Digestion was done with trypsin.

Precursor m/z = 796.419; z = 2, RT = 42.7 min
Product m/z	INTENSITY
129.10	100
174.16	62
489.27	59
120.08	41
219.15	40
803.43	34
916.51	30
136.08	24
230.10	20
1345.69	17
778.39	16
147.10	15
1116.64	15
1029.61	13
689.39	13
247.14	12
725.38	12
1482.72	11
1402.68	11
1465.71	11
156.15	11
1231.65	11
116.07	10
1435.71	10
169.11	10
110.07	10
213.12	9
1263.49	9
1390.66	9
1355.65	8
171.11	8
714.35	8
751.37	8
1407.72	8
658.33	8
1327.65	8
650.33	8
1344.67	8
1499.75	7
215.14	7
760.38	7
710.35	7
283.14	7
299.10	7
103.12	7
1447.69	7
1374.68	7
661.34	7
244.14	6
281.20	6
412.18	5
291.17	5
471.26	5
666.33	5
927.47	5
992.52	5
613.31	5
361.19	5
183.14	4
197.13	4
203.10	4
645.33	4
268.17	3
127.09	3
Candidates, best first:
* FVNDSLINSLPTGSK (99%)
Modifications: none
Elemental formula: C70H114N18O24
Explained intensity: 46%
Cleavages seen: 9 of 14
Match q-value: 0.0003
Neutral mass: 1590.823 Da
Marked peaks: 291.17 [y3] | 489.27 [y5] | 689.39 [y7] | 803.43 [y8] | 916.51 [y9] | 1029.61 [y10] | 1116.64 [y11] | 1231.65 [y12] | 1345.69 [y13] | 247.14 [b2] | 361.19 [b3] | 129.10 [y1-H2O] | 471.26 [y5-H2O] | 219.15 [a2] | 120.08 [Imm-F]